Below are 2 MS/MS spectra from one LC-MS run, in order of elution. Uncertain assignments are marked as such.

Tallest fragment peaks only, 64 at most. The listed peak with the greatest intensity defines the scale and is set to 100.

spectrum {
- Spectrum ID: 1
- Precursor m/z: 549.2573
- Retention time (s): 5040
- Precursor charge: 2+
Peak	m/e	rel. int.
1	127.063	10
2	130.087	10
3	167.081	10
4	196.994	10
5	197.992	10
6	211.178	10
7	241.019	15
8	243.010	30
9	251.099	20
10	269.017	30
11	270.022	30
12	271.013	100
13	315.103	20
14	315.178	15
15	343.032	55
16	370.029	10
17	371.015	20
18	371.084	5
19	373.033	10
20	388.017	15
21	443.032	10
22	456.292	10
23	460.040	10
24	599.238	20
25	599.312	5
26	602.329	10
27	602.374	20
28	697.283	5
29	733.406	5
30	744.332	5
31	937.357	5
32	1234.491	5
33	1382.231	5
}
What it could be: not identified

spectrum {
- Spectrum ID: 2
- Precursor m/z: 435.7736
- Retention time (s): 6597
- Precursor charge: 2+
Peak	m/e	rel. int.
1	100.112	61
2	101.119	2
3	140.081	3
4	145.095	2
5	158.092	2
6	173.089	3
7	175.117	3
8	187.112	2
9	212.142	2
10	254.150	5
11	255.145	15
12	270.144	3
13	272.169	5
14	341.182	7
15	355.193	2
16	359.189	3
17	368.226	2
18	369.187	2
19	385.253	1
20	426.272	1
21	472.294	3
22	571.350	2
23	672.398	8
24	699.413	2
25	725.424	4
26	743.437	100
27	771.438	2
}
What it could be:
- VVSLSIPR: fairly high
Formula: C39H71N11O11
Mass error: -0.9 ppm
Matched intensity: 15%
Annotation: 158.092 -> y1-NH3, 175.117 -> y1, 255.145 -> y2-NH3, 272.169 -> y2, 368.226 -> y3-NH3, 385.253 -> y3, 672.398 -> y6

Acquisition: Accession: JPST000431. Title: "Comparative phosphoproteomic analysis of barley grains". The study asks how abscisic acid signalling through protein phosphorylation changes during after-ripening, when barley seed dormancy is lost. Phosphoproteomes of embryos from barley grains were compared. Sample conditions: organism: Hordeum vulgare; material: seed embryo; extract: phosphopeptide enrichment (HAMMOC). The peptides result from digestion with trypsin. Tandem mass spectra were obtained on TripleTOF 5600.